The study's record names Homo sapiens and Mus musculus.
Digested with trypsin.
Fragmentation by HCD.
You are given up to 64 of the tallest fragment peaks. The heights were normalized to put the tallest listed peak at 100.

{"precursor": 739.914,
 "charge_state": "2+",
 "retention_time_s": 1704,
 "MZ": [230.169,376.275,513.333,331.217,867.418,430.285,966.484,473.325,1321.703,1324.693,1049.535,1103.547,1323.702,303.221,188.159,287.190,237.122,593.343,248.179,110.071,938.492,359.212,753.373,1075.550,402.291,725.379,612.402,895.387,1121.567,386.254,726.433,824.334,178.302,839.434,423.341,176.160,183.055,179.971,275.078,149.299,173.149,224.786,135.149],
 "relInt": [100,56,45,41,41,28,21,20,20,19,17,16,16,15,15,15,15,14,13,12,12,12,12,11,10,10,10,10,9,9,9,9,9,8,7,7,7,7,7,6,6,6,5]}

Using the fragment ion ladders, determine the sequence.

Precursor at m/z 739.914 and 2+, hence neutral mass 1477.813 Da.

Reading the y ions from the C-terminus, with water plus a proton (19.018) as the start:
y1 376.275: +357.257 = K(+229.16)
y2 513.333: +137.058 = H
y3 612.402: +99.069 = V
y4 726.433: +114.031 = N
y6 1049.535: +323.102 = a gap (could be C(+57.02) + Y, in either order)
What remains between the final y ion and the whole peptide (MH+)? 429.29 = a gap (could be L/I + S, or T + V, after taking off the terminal +229.16, in either order)

From the N-terminus, the b series, with one proton (1.007) as its origin:
b1 331.217: +330.210 = T with the terminal +229.16
b2 430.285: +99.068 = V
b3 593.343: +163.058 = Y
b4 753.373: +160.030 = C(+57.02)
b5 867.418: +114.045 = N
b6 966.484: +99.066 = V
b7 1103.547: +137.063 = H
Between the last b ion and the whole peptide (MH+ - H2O): 357.26 = K(+229.16)

Assigned peptide (tmt)-TVYC(cam)NVHK(tmt), theoretical mass 1477.812 Da.

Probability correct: 99%
Labelled peaks: y1+ at 376.28, y2+ at 513.33, y3+ at 612.40, y4+ at 726.43, y6+ at 1049.54, b1+ at 331.22, b2+ at 430.29, b3+ at 593.34, b4+ at 753.37, b5+ at 867.42, b6+ at 966.48, b7+ at 1103.55, a1+ at 303.22, a2+ at 402.29, a4+ at 725.38, a6+ at 938.49, a7+ at 1075.55, internal-C(cam)N at 275.08, Imm-H at 110.07, tag ion at 230.17